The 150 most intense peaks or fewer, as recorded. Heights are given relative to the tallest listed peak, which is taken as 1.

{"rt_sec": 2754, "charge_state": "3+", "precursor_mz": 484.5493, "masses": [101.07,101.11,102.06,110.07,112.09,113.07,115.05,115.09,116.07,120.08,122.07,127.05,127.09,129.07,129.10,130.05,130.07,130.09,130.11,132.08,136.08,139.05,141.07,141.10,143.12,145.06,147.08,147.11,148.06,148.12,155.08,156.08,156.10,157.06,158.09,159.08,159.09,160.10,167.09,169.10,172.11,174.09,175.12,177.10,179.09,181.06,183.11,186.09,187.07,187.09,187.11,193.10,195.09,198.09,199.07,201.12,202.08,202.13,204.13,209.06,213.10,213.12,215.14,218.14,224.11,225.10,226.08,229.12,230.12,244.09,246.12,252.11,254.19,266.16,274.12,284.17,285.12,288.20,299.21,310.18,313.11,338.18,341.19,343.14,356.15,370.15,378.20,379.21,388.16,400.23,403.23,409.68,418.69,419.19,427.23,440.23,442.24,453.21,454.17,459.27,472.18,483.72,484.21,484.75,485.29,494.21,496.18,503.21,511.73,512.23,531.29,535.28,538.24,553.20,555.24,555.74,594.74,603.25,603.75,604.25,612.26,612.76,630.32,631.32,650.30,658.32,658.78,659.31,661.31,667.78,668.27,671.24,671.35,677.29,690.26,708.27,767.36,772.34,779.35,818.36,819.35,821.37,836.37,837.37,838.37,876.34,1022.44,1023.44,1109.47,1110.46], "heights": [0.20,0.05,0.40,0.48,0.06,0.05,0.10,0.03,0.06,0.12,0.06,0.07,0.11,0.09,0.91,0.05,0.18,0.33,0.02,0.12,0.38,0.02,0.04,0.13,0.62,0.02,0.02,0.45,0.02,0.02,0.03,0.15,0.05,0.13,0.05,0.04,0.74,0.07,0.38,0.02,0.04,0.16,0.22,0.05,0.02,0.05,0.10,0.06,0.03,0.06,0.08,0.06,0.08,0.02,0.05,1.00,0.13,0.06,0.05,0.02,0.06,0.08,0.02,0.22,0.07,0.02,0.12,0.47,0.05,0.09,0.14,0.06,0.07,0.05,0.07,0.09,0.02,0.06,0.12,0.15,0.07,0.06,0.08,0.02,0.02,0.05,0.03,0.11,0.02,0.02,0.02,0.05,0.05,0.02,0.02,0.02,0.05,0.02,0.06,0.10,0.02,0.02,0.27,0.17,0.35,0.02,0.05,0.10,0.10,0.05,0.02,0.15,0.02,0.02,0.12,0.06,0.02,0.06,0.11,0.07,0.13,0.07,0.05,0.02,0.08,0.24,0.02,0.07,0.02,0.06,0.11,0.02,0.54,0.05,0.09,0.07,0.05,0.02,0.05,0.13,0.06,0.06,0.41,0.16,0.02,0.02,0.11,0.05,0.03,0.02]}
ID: VENSWGEDH[+57.0215]GHK, highly likely, 85%
Mods: carbamidomethylation on H9
Molecular formula: C61H86N20O22
Share of listed intensity explained: 46%
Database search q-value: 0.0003
Order not shown by the fragments: V1-E2
Fragment ions:
y(1)+: 147.11
y(2)+: 284.17
y(3)+: 341.19
y(4)+: 535.28
y(5)+: 650.30
y(6)+: 779.35
y(7)+: 836.37
y(7)++: 418.69
y(8)+: 1022.44
y(8)++: 511.73
y(9)+: 1109.47
y(9)++: 555.24
y(10)++: 612.26
b(2)+: 229.12
y(1)-H2O+: 129.10
y(1)-NH3+: 130.09
y(2)-H2O+: 266.16
y(7)-H2O+: 818.36
y(7)-H2O++: 409.68
y(8)-NH3++: 503.21
y(10)-H2O++: 603.25
y(10)-NH3++: 603.75
y(11)-H2O++: 667.78
y(11)-NH3++: 668.27
a(2)+: 201.12
int. NSW-H2O: 370.15
int. NSW: 388.16
int. GEDH[+57.0215]: 496.18
imm. K: 101.11
imm. E: 102.06
imm. H: 110.07
imm. W: 159.09
y(1)+ isotope: 148.12
imm. W isotope: 160.10
a(2)+ isotope: 202.13
b(2)+ isotope: 230.12
y(7)++ isotope: 419.19
y(8)++ isotope: 512.23
y(9)++ isotope: 555.74
y(10)-NH3++ isotope: 604.25
y(10)++ isotope: 612.76
y(7)+ isotope: 837.37
y(7)+ 2nd isotope: 838.37
y(8)+ isotope: 1023.44

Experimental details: Sample origin: Homo sapiens. Tape-stripped stratum corneum; RapiGest extraction with sonication and heating, TCEP reduction, iodoacetamide alkylation, trypsin digestion, Oasis HLB desalting; label-free LC-MS/MS on Q Exactive. The sample: material: skin stratum corneum (tape strip); clinical group: actinic keratosis lesion. Enzyme used for proteolysis: trypsin. Acquisition details: instrument Q Exactive, fragmentation HCD.